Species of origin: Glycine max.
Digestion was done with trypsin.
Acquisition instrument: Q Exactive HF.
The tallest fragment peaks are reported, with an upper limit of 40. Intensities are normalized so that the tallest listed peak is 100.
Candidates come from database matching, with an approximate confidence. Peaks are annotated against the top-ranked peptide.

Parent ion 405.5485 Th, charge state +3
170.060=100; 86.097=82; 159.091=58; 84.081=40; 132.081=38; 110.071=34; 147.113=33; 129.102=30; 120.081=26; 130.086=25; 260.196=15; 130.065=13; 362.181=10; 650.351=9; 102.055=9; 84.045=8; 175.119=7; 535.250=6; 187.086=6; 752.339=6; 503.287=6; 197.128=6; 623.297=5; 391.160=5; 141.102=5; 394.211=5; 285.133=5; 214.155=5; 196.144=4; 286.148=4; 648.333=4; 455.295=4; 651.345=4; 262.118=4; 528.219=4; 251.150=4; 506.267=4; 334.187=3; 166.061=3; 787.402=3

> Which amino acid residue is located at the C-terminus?
K, lysine.

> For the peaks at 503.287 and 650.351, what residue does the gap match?
For a gap of 147.064, the match is phenylalanine (F), with residue mass 147.068.

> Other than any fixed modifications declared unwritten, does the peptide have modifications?
Negative.

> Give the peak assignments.
  147.113 y1
  260.196 y2
  503.287 y4
  650.351 y5
  787.402 y6
  394.211 y6^2
  129.102 y1-H2O
  130.086 y1-NH3
  506.267 y8-NH3^2
  251.150 int LH
  262.118 int FN
  285.133 int HF
  391.160 int FNE
  528.219 int HFNE
  84.045 Imm-E-H2O
  84.081 Imm-K-NH3
  86.097 Imm-L/I
  102.055 Imm-E
  110.071 Imm-H
  120.081 Imm-F
  159.091 Imm-W

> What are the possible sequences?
{"WQLHFNELK": "strong", "WQLHFNEIK": "very weak"}

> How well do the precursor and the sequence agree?
Taking 405.5487 as the calculated m/z, the error equals -0.6 ppm.